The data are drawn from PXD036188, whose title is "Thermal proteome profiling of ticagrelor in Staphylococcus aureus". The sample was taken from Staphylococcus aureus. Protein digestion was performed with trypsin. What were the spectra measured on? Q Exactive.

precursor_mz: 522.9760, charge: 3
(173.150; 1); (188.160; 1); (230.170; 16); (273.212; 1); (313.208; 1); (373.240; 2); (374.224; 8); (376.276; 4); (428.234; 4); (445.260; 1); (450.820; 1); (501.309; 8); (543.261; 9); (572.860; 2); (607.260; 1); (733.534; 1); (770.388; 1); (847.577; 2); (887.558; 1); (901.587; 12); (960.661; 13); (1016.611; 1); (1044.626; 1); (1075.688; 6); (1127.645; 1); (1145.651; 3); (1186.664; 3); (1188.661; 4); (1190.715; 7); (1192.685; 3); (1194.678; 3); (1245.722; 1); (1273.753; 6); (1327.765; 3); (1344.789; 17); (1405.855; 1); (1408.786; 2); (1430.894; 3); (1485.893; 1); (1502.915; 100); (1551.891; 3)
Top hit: (tmt)-M(ox)DDLNK(tmt)K(tmt)
Confidence in the match: probable, 90%
Chemical formula: C59[13C]12H122N13[15N]3O20S | Monoisotopic mass: 1565.9056 Da | Error: +0.4 ppm | Bond coverage: 6 of 6 | Measured neutral mass: 1565.906 Da | Order not fixed by the main ion series: none
Annotation: 230.170 is tag ion; 376.276 is y1; 428.234 is b2-CH4SO; 543.261 is b3-CH4SO; 607.260 is b3; 733.534 is y2; 770.388 is b5-CH4SO; 847.577 is y3; 960.661 is y4; 1075.688 is y5; 1127.645 is b6-CH4SO; 1190.715 is y6